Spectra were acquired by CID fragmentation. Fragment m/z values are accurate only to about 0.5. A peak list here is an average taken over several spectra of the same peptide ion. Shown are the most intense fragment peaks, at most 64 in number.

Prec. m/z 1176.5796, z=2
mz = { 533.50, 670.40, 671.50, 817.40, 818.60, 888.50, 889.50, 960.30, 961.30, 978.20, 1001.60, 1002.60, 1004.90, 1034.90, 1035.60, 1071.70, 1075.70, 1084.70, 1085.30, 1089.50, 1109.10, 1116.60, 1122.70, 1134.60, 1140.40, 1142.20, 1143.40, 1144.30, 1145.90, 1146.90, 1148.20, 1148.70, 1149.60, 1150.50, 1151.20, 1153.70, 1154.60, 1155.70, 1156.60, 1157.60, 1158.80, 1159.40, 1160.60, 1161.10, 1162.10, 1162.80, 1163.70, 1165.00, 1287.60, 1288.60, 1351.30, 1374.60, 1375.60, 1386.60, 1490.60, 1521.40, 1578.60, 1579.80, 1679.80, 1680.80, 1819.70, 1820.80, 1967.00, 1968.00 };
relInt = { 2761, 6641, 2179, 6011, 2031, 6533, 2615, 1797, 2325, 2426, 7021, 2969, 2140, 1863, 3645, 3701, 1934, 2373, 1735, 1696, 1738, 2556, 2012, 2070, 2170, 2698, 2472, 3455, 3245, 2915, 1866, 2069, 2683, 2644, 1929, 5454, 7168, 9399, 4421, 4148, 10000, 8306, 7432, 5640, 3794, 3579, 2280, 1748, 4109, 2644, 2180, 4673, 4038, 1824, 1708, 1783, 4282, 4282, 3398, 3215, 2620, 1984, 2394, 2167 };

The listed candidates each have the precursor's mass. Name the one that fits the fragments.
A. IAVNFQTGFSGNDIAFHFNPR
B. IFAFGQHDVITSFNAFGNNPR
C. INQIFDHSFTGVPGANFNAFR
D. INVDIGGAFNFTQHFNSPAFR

A
Ion matches (b and y): 19 for A, 3 for B, 2 for C and 5 for D.

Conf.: high
Peak annotations:
* 533.50 = y4
* 670.40 = y5
* 671.50 = y5 iso1
* 817.40 = y6
* 818.60 = y6 iso1
* 888.50 = y7
* 889.50 = y7 iso1
* 960.30 = b9-H2O
* 961.30 = b9-NH3
* 978.20 = y17++
* 1001.60 = y8
* 1002.60 = y8 iso1
* 1034.90 = y18++
* 1075.70 = y19-H2O++
* 1084.70 = y19++
* 1089.50 = b20++
* 1116.60 = y9
* 1122.70 = b11
* 1287.60 = y11
* 1288.60 = y11 iso1
* 1374.60 = y12
* 1375.60 = y12 iso1
* 1578.60 = y14
* 1679.80 = y15
* 1680.80 = y15 iso1
* 1819.70 = b17
* 1820.80 = b17 iso1
* 1967.00 = b18
* 1968.00 = b18 iso1